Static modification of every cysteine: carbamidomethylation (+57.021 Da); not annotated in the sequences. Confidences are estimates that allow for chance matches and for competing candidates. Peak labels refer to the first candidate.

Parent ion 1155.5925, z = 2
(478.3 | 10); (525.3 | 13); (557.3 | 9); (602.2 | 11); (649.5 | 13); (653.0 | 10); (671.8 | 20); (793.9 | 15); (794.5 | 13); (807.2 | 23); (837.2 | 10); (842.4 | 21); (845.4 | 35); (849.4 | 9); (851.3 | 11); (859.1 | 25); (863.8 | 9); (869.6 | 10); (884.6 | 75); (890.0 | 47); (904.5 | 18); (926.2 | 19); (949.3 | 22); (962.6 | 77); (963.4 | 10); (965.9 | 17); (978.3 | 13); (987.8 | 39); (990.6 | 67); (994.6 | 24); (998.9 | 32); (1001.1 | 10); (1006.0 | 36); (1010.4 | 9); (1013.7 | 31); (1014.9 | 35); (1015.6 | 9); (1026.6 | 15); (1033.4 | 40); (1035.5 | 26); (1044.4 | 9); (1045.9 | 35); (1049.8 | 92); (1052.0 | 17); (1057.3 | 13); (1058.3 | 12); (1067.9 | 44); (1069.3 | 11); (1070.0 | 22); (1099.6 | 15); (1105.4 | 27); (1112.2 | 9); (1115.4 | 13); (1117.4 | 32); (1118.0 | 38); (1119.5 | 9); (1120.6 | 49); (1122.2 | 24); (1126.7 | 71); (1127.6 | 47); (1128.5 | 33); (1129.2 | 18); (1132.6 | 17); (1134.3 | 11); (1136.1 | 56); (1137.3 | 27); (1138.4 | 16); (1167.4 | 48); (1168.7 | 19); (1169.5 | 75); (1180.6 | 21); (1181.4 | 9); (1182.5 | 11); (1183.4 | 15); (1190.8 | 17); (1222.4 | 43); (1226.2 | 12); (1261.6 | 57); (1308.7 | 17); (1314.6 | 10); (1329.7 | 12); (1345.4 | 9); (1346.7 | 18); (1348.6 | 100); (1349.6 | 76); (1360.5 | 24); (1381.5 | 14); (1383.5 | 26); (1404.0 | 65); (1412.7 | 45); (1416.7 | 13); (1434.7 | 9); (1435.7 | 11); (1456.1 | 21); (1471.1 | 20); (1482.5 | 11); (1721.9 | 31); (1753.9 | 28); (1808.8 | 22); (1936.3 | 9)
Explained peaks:
1348.6,b13
1049.8,y10
962.6,y9
1349.6,b13 isotope
1261.6,b12
1120.6,y11
1721.9,b16
1808.8,b17
1346.7,y13
1190.8,b11
963.4,y9 isotope
849.4,b8
Suggested sequence: LTPEDPPVDLIASPEFSPLSSV
Confidence in the match: favoured

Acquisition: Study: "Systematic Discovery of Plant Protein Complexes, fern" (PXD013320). The sample comes from Ceratopteris richardii. The proteins had been digested by trypsin. The instrument was Orbitrap Fusion. Fragments were measured at unit resolution, so match them within 0.5 m/z.